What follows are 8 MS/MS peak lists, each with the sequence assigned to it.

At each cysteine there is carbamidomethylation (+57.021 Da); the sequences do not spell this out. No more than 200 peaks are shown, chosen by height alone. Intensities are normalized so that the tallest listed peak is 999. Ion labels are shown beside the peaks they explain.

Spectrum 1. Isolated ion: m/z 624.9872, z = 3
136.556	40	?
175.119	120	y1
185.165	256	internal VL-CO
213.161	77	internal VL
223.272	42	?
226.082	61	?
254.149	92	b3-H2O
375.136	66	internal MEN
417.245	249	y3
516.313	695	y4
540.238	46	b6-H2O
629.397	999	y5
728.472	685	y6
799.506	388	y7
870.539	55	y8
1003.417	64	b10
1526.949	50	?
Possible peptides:
1. ASINDGAMENAAVLVLER [high]
From protein: Riboflavin kinase (ribK, A0A060HLP7)

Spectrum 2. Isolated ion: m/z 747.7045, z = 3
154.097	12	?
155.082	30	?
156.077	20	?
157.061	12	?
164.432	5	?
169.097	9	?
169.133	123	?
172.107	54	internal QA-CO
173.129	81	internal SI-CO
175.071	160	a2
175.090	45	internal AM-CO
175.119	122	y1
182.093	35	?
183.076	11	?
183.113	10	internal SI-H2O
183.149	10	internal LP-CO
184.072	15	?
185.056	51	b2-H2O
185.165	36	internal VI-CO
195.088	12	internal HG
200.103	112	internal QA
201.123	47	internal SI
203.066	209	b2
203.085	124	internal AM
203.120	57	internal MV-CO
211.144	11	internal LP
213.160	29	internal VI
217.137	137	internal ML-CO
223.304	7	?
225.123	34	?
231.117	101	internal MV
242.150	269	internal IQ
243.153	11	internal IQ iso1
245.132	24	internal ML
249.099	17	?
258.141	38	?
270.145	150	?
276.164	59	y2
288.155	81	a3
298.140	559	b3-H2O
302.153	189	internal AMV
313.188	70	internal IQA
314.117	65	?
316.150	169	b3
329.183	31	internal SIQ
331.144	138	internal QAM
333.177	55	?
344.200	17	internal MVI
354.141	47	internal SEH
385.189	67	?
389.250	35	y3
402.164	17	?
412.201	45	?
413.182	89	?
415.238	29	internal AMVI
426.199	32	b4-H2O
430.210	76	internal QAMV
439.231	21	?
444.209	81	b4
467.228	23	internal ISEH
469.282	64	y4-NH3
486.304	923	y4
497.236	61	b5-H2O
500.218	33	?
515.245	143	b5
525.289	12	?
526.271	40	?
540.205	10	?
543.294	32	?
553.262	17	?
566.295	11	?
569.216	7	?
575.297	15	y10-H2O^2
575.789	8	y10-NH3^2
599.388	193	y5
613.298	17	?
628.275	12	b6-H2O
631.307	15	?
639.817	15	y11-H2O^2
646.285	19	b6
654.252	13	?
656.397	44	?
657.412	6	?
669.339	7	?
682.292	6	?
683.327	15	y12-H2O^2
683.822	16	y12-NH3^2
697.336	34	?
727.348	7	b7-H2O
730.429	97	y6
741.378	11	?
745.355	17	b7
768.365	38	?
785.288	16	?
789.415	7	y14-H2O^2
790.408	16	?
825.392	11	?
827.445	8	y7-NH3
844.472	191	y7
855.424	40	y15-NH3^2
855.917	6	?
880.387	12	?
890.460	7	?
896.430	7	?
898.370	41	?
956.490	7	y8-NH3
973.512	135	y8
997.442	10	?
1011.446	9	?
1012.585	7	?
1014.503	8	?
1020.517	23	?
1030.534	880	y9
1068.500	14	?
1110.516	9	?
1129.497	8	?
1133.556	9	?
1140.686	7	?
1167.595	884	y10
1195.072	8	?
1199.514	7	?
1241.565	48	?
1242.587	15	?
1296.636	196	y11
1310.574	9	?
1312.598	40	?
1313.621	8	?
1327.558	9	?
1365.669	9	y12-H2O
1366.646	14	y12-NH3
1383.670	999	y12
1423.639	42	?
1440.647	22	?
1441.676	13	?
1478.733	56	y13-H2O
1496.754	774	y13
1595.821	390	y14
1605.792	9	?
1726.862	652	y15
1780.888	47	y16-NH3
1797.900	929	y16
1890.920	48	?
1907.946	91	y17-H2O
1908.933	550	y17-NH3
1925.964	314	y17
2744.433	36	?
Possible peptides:
1. DSIQAMVISEHGENMLPLTR [very high]
From protein: Malate dehydrogenase (mdh, A0A060HG74)

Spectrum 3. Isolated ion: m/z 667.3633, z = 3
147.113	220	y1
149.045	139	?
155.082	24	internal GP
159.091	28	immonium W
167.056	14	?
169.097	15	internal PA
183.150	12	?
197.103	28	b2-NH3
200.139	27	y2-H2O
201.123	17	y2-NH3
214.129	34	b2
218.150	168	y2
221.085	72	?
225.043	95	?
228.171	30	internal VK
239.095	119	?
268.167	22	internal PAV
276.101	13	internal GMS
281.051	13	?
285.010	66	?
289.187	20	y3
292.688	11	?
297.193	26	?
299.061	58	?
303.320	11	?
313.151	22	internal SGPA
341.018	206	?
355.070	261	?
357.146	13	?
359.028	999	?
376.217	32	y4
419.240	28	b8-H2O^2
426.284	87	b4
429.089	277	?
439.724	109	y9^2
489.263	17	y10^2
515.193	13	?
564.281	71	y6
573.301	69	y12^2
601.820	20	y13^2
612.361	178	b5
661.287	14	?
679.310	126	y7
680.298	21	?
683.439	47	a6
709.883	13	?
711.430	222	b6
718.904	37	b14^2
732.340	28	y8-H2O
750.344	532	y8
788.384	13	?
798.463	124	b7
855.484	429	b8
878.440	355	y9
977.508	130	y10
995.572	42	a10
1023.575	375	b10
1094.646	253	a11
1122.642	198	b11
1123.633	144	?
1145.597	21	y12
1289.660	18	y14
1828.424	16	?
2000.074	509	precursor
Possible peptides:
1. GRIVWVSGPAVKADGMSAAK [very high]
From protein: A-type ATP synthase subunit A (atpA, A0A060HN08)

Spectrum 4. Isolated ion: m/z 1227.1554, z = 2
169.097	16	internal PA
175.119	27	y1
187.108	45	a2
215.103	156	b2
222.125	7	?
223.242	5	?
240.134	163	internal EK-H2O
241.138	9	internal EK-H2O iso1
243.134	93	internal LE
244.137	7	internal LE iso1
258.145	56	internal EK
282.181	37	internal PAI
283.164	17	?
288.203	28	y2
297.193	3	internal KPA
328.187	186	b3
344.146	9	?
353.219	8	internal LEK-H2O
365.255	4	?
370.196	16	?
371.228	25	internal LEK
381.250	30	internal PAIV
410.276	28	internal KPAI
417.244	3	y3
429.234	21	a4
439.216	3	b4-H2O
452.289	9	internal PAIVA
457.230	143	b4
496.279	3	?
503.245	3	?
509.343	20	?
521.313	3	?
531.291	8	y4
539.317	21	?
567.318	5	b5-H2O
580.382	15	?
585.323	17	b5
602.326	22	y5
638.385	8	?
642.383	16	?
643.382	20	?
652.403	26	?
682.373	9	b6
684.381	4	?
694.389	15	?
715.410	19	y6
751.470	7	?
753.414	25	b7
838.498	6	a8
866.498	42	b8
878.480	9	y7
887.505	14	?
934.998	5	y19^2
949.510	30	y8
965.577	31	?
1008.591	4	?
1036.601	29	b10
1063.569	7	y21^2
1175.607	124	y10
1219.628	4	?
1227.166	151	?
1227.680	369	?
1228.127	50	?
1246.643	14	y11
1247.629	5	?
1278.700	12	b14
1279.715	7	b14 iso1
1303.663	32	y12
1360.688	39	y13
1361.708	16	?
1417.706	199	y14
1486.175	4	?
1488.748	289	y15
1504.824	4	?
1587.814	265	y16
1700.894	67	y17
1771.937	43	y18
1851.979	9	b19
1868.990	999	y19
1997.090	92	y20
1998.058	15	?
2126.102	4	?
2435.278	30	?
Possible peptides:
1. DVLEKPAIVAGGGAPEAYIANELR [very high]
From protein: Archaeal thermosome (ths5, A0A060HJE7)

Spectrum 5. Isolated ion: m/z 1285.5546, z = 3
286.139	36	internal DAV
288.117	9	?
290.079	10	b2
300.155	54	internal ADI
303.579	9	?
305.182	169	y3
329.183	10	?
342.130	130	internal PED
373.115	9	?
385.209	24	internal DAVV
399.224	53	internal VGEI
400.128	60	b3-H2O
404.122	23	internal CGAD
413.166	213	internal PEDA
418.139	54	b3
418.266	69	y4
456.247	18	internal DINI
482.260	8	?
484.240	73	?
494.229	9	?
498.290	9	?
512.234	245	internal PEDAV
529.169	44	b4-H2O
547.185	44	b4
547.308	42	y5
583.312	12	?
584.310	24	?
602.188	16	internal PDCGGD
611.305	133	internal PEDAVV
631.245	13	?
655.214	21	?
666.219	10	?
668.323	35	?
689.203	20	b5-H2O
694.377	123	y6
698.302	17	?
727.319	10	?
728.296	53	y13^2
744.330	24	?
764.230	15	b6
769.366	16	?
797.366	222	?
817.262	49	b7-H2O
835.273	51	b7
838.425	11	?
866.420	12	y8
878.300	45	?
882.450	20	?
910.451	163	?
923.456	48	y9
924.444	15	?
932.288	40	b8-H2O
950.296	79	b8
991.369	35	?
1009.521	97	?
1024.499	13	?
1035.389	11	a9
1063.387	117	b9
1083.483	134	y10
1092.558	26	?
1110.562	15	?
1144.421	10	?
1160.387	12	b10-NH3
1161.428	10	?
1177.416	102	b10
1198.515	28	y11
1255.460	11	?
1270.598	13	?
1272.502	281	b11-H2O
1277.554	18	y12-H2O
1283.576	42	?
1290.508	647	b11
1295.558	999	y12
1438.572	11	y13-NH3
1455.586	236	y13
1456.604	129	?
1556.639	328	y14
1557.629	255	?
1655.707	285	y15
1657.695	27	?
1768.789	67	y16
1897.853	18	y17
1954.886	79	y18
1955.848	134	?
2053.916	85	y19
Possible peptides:
1. ECQECGADINIPEDAVVGEIVTCPDCGGDFEIASK [very high]
From protein: Putative lysine biosynthesis protein LysW (NVIE_016510, A0A060HH68)

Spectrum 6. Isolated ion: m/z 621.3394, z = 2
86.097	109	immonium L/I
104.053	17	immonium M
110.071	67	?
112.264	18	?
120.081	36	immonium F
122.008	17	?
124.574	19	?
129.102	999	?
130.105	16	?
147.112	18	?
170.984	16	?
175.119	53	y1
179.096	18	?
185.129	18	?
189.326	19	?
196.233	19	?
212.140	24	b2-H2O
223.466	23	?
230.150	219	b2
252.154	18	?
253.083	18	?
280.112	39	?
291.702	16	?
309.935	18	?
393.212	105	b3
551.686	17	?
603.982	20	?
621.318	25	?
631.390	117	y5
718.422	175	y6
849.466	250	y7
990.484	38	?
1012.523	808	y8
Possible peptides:
1. TKYMSPFIVR [very high]
From protein: Small ribosomal subunit protein uS2 (rps2p, A0A060HFP8)

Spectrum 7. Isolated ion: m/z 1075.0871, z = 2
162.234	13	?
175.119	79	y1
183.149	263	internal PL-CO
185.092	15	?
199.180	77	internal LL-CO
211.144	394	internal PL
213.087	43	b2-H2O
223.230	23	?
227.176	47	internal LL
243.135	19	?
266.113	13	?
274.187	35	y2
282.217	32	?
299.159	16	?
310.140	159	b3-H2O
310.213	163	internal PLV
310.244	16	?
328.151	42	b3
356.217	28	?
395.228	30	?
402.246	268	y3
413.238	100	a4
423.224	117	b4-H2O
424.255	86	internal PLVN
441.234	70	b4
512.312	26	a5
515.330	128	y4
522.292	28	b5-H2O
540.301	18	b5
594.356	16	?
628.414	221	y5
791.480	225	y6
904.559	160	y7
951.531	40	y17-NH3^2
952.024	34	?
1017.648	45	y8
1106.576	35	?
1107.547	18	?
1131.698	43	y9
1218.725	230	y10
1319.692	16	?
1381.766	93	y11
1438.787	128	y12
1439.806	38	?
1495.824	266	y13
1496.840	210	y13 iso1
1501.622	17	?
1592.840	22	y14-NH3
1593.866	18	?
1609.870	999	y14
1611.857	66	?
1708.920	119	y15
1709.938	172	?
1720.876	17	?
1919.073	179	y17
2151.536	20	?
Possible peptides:
1. ETPLVNGGYSNLLYLIQVR [very high]
From protein: Putative hydroxymethylglutaryl-CoA synthase (hcs, A0A060HLX3)

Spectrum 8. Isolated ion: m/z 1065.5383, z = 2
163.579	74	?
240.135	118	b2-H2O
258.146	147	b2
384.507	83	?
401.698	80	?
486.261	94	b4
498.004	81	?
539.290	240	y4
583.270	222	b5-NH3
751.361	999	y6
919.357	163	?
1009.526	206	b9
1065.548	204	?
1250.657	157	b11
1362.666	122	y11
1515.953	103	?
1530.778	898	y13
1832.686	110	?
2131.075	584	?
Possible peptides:
1. KEVENPALQQIEPDTYQK [high]
From protein: Gins51 C-terminal domain-containing protein (NVIE_018540, A0A060HHN6)

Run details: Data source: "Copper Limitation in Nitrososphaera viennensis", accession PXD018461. The sample was taken from Nitrososphaera viennensis EN76. enzyme=trypsin. Measured on Q Exactive Plus. Processing: isotope clusters collapsed and converted to charge 1; other peaks left as measured.